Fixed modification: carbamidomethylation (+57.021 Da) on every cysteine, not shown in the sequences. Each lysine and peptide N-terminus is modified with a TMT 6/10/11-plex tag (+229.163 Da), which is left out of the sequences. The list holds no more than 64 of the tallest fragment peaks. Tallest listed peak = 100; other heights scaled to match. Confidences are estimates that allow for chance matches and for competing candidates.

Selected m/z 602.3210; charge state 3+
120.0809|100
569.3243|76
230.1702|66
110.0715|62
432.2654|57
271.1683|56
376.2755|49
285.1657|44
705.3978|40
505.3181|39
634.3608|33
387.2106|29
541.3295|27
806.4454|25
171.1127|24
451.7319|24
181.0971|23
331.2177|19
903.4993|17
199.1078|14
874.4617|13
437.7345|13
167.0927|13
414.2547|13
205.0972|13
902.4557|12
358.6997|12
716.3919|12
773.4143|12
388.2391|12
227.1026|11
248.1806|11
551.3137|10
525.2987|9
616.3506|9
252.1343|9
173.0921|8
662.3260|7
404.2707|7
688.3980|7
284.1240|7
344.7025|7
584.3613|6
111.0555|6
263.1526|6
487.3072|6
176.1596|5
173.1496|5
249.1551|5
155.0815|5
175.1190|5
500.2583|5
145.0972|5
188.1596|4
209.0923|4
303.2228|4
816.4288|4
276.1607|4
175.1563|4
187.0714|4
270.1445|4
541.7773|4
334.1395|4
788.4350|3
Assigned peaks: 376.2755 [y1 +K], 505.3181 [y2 +E], 634.3608 [y3 +E], 705.3978 [y4 +A], 806.4454 [y5 +T], 903.4993 [y6 +P], 331.2177 [b1 +T], 432.2654 [b2 +T], 569.3243 [b3 +H], 285.1657 [b3^2], 716.3919 [b4 +F], 358.6997 [b4^2], 773.4143 [b5 +G], 387.2106 [b5^2], 902.4557 [b6 +E], 451.7319 [b6^2], 500.2583 [b7^2 +P], 487.3072 [y2-H2O], 616.3506 [y3-H2O], 788.4350 [y5-H2O], 414.2547 [b2-H2O], 551.3137 [b3-H2O], 276.1607 [b3-H2O^2], 541.7773 [b8-H2O^2], 303.2228 [a1], 404.2707 [a2], 541.3295 [a3], 688.3980 [a4], 874.4617 [a6], 145.0972 [int TA-CO], 155.0815 [int TA-H2O], 171.1127 [int PT-CO], 173.0921 [int TA], 181.0971 [int PT-H2O], 187.0714 [int GE], 199.1078 [int PT], 205.0972 [int FG], 209.0923 [int EP-H2O], 227.1026 [int EP], 252.1343 [int PTA-H2O], 270.1445 [int PTA], 284.1240 [int GEP], 334.1395 [int FGE], 110.0715 [imm H], 120.0809 [imm F], 230.1702 [intact tag]
Peptide candidates:
1) TTHFGEPTAEEK (confident)
Bonds covered: 11 of 11; Taxon: Plasmodium falciparum; Stretches of unproven order: none

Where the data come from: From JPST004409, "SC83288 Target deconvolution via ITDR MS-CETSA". Material from Plasmodium falciparum was analysed. Proteins were digested with trypsin. Recorded with HCD fragmentation (instrument: Q Exactive).